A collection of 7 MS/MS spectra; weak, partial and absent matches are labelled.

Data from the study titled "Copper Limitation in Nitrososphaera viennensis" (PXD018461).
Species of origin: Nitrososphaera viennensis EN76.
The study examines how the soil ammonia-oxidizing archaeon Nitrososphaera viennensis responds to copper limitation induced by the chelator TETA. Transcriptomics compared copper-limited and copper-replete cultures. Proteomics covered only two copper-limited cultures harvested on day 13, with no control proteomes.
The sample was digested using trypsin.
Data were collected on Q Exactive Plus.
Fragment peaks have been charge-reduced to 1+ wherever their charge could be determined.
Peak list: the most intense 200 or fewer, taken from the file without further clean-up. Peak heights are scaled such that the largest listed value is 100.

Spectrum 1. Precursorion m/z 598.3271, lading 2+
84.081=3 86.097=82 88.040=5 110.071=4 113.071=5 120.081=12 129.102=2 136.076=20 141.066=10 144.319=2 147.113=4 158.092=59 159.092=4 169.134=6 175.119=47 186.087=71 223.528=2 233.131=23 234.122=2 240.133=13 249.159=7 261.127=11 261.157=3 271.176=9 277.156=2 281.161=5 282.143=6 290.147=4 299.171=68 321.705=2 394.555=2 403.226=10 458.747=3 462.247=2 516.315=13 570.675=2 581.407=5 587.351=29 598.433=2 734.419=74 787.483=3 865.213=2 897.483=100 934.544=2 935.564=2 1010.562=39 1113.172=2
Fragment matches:
mz,ion
86.097,L/I immonium
88.040,D immonium
120.081,F immonium
136.076,Y immonium
158.092,a2+
175.119,y1+
186.087,b2+
249.159,int. LY-CO
271.176,a3+
277.156,int. LY
281.161,b3-H2O+
282.143,b3-NH3+
290.147,y2+
299.171,b3+
403.226,y3+
516.315,y4+
587.351,y5+
734.419,y6+
897.483,y7+
1010.562,y8+
Hits:
1. NALYFAILDR	very high, 99%
Modified residues: none | Elemental formula: C56H86N14O15 | Explained intensity: 84% | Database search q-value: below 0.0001 | From protein: Glutamate--tRNA ligase (gltX, A0A060HN78)

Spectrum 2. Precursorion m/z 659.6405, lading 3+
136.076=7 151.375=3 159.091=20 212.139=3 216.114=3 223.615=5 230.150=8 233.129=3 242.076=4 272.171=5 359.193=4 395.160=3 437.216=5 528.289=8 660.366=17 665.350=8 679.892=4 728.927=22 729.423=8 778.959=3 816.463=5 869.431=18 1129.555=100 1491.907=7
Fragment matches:
mz,ion
136.076,Y immonium
159.091,W immonium
212.139,b2-H2O+
230.150,b2+
272.171,y2+
359.193,b3+
528.289,y5+
665.350,y6+
869.431,y8+
1129.555,y10+
Hits:
1. TKEDMGWPYGFHAGQPR	high, 90%
Modified residues: none | Elemental formula: C89H125N25O25S | Explained intensity: 66% | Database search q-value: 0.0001 | From protein: Transcriptional regulator, PadR family (NVIE_014100, A0A060HG92)

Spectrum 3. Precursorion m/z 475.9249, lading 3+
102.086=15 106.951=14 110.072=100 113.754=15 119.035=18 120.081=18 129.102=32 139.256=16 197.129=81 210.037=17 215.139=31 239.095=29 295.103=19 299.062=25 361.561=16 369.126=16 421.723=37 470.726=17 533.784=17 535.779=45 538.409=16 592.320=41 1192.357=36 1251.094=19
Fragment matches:
mz,ion
110.072,H immonium
215.139,a2+
421.723,y6++
470.726,y7-NH3++
535.779,y8++
592.320,y9++
Hits:
1. EIILDHYRNPR	high, 90%
Modified residues: none | Elemental formula: C63H100N20O18 | Explained intensity: 39% | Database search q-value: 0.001 | From protein: SUF system FeS cluster assembly protein (nifU, A0A060HJP3)

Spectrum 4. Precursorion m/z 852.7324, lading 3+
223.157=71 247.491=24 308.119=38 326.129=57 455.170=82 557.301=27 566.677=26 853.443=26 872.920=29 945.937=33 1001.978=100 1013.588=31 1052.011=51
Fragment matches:
mz,ion
308.119,b3-H2O+
326.129,b3+
455.170,b4+
1001.978,y16++
Hits:
1. GMHEVLDNAEYYIDDAERFLR	low, 60%

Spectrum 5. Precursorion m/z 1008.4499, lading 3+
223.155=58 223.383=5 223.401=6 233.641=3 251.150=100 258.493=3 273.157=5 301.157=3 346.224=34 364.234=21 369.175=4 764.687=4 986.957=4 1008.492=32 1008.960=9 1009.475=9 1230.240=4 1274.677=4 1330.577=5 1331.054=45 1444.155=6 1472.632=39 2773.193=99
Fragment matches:
mz,ion
223.155,a2+
251.150,b2+
346.224,b3-H2O+
364.234,b3+
1330.577,y22++
1472.632,y12+
2773.193,y23+
Hits:
1. HLISEEDEQELIDSPTGRYETMC(cam)DR	low, 60%

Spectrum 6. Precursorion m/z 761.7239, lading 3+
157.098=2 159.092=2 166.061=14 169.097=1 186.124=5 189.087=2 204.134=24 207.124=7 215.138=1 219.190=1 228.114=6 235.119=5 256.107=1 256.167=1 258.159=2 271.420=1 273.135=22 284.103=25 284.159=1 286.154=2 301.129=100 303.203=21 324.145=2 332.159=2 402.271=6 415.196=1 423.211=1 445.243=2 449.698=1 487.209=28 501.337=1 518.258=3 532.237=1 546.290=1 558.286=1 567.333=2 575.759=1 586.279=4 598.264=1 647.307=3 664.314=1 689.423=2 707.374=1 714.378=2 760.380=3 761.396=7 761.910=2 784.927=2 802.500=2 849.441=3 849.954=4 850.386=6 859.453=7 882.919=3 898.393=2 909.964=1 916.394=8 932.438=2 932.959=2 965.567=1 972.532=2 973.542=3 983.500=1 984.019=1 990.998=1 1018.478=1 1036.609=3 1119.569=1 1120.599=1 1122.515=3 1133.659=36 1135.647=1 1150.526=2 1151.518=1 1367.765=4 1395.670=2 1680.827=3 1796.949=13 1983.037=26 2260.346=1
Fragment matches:
mz,ion
157.098,int. VG
159.092,W immonium
169.097,int. PA
186.124,y2-H2O+
189.087,int. TS
204.134,y2+
207.124,int. PH-CO
215.138,int. LT
235.119,int. PH
256.167,int. VVG
258.159,int. WV-CO
273.135,a2+
286.154,int. WV
301.129,b2+
303.203,y3+
324.145,int. HW
332.159,int. PAY
402.271,y4+
415.196,int. WVE
423.211,int. HWV
445.243,int. PAYL
449.698,b7-H2O++
487.209,b3+
501.337,y5+
546.290,int. PAYLT
558.286,a4+
567.333,y11++
575.759,b9++
586.279,b4+
689.423,y7+
707.374,y19+++
784.927,y15++
802.500,y8+
849.441,y16++
882.919,b15-H2O++
898.393,b7-H2O+
916.394,b7+
932.438,b16-H2O++
965.567,y9+
983.500,y18-NH3++
990.998,b17++
1036.609,y10+
1133.659,y11+
1367.765,y13+
1796.949,y17+
1983.037,y18+
Hits:
1. YHWVESNPHPAYLTSVVVGK	very high, 99%
Modified residues: none | Elemental formula: C107H155N27O29 | Explained intensity: 76% | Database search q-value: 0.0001 | From protein: Putative membrane alanyl aminopeptidase (NVIE_018390, A0A060HHL3)

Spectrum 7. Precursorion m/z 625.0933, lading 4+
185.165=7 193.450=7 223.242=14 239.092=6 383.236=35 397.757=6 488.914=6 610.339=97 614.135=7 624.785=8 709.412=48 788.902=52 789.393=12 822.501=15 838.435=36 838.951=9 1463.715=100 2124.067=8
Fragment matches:
mz,ion
610.339,y6+
709.412,y7+
788.902,b13++
822.501,y8+
838.435,b14++
1463.715,b12+
Hits:
1. REYRTELADTLDLVIVGALHGR	low, 60%